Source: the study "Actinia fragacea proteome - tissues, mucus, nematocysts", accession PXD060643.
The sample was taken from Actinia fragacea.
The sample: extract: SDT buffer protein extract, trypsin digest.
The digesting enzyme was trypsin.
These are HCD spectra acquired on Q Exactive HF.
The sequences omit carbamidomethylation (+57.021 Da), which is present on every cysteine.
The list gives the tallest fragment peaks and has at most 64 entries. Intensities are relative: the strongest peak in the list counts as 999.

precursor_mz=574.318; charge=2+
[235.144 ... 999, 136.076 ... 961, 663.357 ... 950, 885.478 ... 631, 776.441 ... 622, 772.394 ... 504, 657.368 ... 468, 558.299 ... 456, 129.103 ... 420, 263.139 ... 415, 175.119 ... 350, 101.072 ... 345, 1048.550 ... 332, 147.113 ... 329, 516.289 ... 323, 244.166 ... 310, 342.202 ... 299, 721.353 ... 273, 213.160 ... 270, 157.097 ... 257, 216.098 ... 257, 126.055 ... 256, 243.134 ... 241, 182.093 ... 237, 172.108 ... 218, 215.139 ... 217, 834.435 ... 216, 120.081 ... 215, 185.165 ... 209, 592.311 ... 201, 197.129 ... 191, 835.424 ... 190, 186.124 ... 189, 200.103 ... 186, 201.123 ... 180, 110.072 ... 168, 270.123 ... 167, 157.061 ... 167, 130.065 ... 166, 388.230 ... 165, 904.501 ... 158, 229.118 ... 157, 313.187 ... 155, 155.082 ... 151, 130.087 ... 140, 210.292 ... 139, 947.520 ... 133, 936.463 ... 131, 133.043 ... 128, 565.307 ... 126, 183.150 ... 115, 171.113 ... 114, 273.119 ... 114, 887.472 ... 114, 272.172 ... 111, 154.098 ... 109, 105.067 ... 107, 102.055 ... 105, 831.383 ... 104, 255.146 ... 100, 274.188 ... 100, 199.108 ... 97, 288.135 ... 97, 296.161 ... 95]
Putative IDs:
1. VGSQLFQNVR - very strong, 99%
Mods: none | Cleavages seen: 9 of 9 | Protein match: Neprilysin-like (LOC116290885, A0A6P8HBR9) | Location: 519-528 | Neutral mass: 1146.621 Da
Peak annotations:
175.119 y1
274.188 y2
388.230 y3
516.289 y4
663.357 y5
776.441 y6
904.501 y7
1048.550 y9
157.097 b2
887.472 y7-NH3
129.103 a2
565.307 prec-H2O²⁺
273.119 int(GSQ)
101.072 imm. Q
120.081 imm. F